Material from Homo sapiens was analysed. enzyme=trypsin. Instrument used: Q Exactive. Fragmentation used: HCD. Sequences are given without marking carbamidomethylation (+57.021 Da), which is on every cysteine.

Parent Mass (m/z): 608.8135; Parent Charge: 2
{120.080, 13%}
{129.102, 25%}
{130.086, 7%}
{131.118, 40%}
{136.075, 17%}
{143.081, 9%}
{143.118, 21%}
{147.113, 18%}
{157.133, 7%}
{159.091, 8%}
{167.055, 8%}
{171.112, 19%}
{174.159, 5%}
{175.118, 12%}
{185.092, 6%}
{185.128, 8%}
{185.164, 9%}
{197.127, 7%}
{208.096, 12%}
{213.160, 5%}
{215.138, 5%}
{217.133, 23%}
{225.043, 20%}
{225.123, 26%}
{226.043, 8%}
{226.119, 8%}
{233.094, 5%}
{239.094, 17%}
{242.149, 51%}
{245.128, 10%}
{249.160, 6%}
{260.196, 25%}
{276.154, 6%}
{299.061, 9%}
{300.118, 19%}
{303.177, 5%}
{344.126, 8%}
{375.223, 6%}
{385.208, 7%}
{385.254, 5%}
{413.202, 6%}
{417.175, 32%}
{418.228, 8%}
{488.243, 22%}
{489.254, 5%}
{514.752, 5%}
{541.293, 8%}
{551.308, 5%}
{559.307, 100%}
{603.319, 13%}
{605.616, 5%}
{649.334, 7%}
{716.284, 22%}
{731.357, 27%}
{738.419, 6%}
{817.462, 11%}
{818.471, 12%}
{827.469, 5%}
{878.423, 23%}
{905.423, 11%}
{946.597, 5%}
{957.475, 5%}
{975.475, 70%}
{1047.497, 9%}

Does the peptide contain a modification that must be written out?
None to report.

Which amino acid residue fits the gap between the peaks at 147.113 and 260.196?
Delta = 113.083; match: leucine or isoleucine (L/I) (residue mass 113.084).

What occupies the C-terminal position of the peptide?
K (lysine).

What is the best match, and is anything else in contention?
LQPFGDPSDLK
How sure: high, 99%

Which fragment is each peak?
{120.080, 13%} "F immonium"
{129.102, 25%} "y1-18"
{130.086, 7%} "y1-17"
{131.118, 40%} "?"
{136.075, 17%} "?"
{143.081, 9%} "?"
{143.118, 21%} "?"
{147.113, 18%} "y1"
{157.133, 7%} "?"
{159.091, 8%} "?"
{167.055, 8%} "?"
{171.112, 19%} "?"
{174.159, 5%} "?"
{175.118, 12%} "?"
{185.092, 6%} "internal PS"
{185.128, 8%} "?"
{185.164, 9%} "?"
{197.127, 7%} "?"
{208.096, 12%} "?"
{213.160, 5%} "?"
{215.138, 5%} "?"
{217.133, 23%} "internal PF-28"
{225.043, 20%} "?"
{225.123, 26%} "b2-17"
{226.043, 8%} "?"
{226.119, 8%} "internal QP"
{233.094, 5%} "?"
{239.094, 17%} "?"
{242.149, 51%} "b2"
{245.128, 10%} "internal PF"
{249.160, 6%} "?"
{260.196, 25%} "y2"
{276.154, 6%} "?"
{299.061, 9%} "?"
{300.118, 19%} "internal DPS"
{303.177, 5%} "?"
{344.126, 8%} "?"
{375.223, 6%} "y3"
{385.208, 7%} "?"
{385.254, 5%} "?"
{413.202, 6%} "internal PSDL"
{417.175, 32%} "internal PFGD"
{418.228, 8%} "?"
{488.243, 22%} "y9^2+"
{489.254, 5%} "?"
{514.752, 5%} "?"
{541.293, 8%} "y5-18"
{551.308, 5%} "?"
{559.307, 100%} "y5"
{603.319, 13%} "?"
{605.616, 5%} "?"
{649.334, 7%} "?"
{716.284, 22%} "?"
{731.357, 27%} "y7"
{738.419, 6%} "?"
{817.462, 11%} "?"
{818.471, 12%} "?"
{827.469, 5%} "?"
{878.423, 23%} "y8"
{905.423, 11%} "?"
{946.597, 5%} "?"
{957.475, 5%} "y9-18"
{975.475, 70%} "y9"
{1047.497, 9%} "?"